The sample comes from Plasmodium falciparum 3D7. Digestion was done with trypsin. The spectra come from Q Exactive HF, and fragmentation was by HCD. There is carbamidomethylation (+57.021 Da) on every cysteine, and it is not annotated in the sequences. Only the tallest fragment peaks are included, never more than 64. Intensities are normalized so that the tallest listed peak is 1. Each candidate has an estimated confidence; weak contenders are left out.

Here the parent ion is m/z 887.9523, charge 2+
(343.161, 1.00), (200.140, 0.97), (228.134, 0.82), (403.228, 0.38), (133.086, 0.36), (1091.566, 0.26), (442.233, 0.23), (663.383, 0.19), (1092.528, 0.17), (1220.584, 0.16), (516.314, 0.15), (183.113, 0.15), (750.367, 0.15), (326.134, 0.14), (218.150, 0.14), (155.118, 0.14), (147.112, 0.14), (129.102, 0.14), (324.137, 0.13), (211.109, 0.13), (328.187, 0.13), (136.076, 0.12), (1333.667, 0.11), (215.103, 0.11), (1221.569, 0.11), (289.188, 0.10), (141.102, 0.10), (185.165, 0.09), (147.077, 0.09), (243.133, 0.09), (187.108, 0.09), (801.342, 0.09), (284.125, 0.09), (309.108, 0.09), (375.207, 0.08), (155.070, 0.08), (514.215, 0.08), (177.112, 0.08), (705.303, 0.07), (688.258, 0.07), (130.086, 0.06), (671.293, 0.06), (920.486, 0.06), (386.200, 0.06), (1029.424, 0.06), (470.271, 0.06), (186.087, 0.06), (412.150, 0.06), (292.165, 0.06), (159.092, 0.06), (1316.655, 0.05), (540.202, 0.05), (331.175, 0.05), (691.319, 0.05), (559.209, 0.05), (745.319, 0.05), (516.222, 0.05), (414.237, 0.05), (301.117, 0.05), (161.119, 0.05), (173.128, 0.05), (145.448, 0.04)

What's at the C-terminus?
Lysine, i.e. K.

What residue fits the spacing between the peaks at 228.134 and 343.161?
The observed gap, 115.027, agrees with the residue mass of aspartate (D), 115.027.

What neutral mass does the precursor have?
Subtract 1.00728 from the m/z and multiply the result by 2: 1773.890 Da.

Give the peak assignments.
y1-H2O 129.102
y1-NH3 130.086
y1 147.112
NA internal 186.087
DV-CO internal 187.108
a2 200.140
b2-NH3 211.109
DV internal 215.103
y2 218.150
b2 228.134
LE internal 243.133
y3 289.188
b3-NH3 326.134
IDV internal 328.187
b3 343.161
y4-NH3 386.200
y4 403.228
a4 414.237
b4 442.233
y5 516.314
y6 663.383
y8 920.486
y10 1091.566
y11 1220.584
y12-NH3 1316.655
y12 1333.667

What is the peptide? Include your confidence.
{"NIDVLEGNEQFINAAK": "99%"}

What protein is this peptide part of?
Trypsin (P00761, Sus scrofa), residues 62 to 77.